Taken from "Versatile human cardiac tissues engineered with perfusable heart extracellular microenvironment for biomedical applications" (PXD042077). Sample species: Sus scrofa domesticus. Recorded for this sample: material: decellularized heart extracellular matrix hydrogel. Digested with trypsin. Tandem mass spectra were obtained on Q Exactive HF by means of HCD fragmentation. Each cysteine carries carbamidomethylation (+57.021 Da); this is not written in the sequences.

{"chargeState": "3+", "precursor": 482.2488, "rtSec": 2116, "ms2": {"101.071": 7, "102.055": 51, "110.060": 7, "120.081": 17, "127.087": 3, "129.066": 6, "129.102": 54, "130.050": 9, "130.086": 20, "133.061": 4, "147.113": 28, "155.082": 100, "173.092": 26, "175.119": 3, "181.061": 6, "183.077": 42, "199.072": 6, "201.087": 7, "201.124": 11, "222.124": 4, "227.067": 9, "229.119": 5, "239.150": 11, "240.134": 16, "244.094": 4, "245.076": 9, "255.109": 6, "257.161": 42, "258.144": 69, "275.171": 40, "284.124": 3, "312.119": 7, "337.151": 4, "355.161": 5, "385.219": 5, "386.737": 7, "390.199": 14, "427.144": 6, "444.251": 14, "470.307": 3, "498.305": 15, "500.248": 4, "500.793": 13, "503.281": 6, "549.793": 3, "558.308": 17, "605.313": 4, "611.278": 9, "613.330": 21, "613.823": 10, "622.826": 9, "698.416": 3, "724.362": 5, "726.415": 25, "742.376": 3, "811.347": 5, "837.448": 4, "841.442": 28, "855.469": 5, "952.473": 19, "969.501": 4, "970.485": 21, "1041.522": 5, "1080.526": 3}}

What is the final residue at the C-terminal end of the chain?
Residue: lysine (K).

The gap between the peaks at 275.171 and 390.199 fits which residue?
The distance between the peaks is 115.028, which fits the residue mass of aspartate (D), 115.027.

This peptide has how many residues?
Peptide length = 12 residues.

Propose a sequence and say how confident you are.
1. EAEDLDRLIDQK: 99%

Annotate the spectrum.
147.113 y1, 275.171 y2, 390.199 y3, 503.281 y4, 386.737 y6²⁺, 444.251 y7²⁺, 500.793 y8²⁺, 558.308 y9²⁺, 622.826 y10²⁺, 201.087 b2, 129.102 y1-H2O, 130.086 y1-NH3, 257.161 y2-H2O, 258.144 y2-NH3, 549.793 y9-NH3²⁺, 613.823 y10-H2O²⁺, 183.077 b2-H2O, 312.119 b3-H2O, 427.144 b4-H2O, 102.055 a1, 173.092 a2, 201.124 internal DL-CO, 227.067 internal ED-H2O, 229.119 internal DL, 244.094 internal DQ, 245.076 internal ED, 385.219 internal LDR, 498.305 internal LDRL, 500.248 internal DLDR, 101.071 immonium Q

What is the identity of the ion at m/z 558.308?
Identity of m/z 558.308: y9²⁺ - the last 9 residues (DLDRLIDQK), charge 2+.

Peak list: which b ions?
b2.

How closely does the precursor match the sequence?
Expected m/z 482.2475; deviation +2.8 ppm.

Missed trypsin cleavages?
Number missed: 1, directly after R7.